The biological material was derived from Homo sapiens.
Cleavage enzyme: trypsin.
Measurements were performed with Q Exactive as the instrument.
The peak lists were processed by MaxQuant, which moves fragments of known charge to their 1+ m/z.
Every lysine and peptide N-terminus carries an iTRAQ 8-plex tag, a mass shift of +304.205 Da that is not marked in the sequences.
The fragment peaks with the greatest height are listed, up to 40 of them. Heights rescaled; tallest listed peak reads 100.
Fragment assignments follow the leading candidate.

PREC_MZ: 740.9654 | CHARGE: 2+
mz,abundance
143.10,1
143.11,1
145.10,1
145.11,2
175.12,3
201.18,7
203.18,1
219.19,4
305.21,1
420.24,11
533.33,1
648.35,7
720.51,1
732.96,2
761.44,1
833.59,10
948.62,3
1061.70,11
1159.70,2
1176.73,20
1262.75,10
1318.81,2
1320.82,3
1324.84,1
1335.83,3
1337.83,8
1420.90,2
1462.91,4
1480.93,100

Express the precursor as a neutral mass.
Taking the proton mass 1.00728 off the m/z and then multiplying by 2 gives 1479.916 Da.

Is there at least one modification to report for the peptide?
Modifications to report: none.

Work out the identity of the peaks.
1480.93: parent | 420.24: b1 | 1061.70: y6 | 833.59: y4 | 648.35: b3 | 948.62: y5 | 175.12: y1 | 533.33: b2 | 720.51: y3 | 761.44: b4 | 305.21: tag ion

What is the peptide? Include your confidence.
DIDIKIR - firm

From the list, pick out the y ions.
y1, y3, y4, y5 and y6.

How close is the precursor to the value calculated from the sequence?
The computed m/z is 740.9690; the error is therefore -4.9 ppm.

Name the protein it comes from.
Fibrinogen alpha chain (FGA, P02671), residues 172 to 178.

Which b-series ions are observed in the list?
b1, b2, b3 and b4.